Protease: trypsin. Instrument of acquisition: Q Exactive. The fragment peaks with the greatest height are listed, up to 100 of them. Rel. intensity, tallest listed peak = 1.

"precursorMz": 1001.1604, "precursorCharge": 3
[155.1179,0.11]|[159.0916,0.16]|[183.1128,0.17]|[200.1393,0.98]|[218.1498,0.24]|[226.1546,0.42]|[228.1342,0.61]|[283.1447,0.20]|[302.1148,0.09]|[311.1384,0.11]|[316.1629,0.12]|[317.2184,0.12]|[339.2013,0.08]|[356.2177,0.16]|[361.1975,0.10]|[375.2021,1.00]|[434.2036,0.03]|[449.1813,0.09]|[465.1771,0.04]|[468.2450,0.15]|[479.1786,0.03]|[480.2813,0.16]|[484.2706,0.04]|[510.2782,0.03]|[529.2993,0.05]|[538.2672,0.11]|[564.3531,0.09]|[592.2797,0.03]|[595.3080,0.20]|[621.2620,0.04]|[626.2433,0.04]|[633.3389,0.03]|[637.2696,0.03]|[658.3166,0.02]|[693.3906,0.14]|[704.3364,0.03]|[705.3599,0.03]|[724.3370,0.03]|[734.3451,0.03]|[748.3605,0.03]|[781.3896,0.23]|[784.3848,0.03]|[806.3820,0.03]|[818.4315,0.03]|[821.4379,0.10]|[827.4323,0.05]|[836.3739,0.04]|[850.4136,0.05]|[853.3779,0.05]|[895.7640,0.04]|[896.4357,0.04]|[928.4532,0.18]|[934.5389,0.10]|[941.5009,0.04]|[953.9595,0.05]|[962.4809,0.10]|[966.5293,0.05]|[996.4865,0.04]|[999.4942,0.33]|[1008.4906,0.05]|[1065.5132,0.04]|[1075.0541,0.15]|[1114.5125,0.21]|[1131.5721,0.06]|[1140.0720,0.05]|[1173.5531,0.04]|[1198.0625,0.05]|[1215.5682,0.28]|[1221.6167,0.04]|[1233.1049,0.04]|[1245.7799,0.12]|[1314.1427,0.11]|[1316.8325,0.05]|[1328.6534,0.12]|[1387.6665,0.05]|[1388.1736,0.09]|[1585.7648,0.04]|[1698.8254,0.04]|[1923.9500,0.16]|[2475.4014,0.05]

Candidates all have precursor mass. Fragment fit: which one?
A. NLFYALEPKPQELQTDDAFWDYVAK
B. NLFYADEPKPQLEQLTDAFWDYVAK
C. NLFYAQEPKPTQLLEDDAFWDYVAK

Candidate B: NLFYADEPKPQLEQLTDAFWDYVAK. For the b and y ions, the match counts are 13 for A, 22 for B and 13 for C.

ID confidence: 0.99
Assignments: 218.1498 y2, 317.2184 y3, 480.2813 y4, 595.3080 y5, 781.3896 y6, 928.4532 y7, 999.4942 y8, 1114.5125 y9, 1215.5682 y10, 1328.6534 y11, 1585.7648 y13, 1698.8254 y14, 1923.9500 y16, 962.4809 y16++, 1075.0541 y18++, 1314.1427 y22++, 1387.6665 y23++, 228.1342 b2, 375.2021 b3, 538.2672 b4, 724.3370 b6, 853.3779 b7, 784.3848 y13-H2O++, 953.9595 y16-NH3++, 592.2797 b5-NH3, 200.1393 a2, 226.1546 internal PK, 283.1447 internal FY-CO, 302.1148 internal WD, 311.1384 internal FY, 339.2013 internal PQL, 449.1813 internal FWD, 465.1771 internal WDY, 468.2450 internal PQLE, 479.1786 internal YADE, 564.3531 internal PKPQL, 693.3906 internal PKPQLE, 159.0916 imm W, 1388.1736 y23++ isotope